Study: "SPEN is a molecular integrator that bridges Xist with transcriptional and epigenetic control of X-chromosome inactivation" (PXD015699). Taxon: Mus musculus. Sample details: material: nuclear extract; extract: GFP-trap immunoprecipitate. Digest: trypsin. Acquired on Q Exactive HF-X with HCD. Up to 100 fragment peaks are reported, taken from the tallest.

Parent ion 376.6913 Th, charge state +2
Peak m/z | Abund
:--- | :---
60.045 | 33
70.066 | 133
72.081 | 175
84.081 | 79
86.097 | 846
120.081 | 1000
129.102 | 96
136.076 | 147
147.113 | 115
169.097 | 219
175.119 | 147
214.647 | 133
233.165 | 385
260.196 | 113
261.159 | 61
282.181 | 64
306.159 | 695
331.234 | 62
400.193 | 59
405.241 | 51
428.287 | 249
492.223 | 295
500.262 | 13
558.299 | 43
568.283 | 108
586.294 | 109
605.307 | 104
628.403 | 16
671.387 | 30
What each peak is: 147.11 = y1; 261.16 = y2; 492.22 = b5; 129.10 = y1-H2O; 72.08 = immonium V; 84.08 = immonium K-NH3; 120.08 = immonium F
Leading candidate: AFCVANK
Estimated confidence: 0.70
Alternative assignments: nothing close
Measured neutral mass: 751.368 Da
Probably mixed in: ERGGVSLPALK (3+), giving 260.20 = y2; 331.23 = y3; 400.19 = b4; 428.29 = y4; 586.29 = b6; 628.40 = y6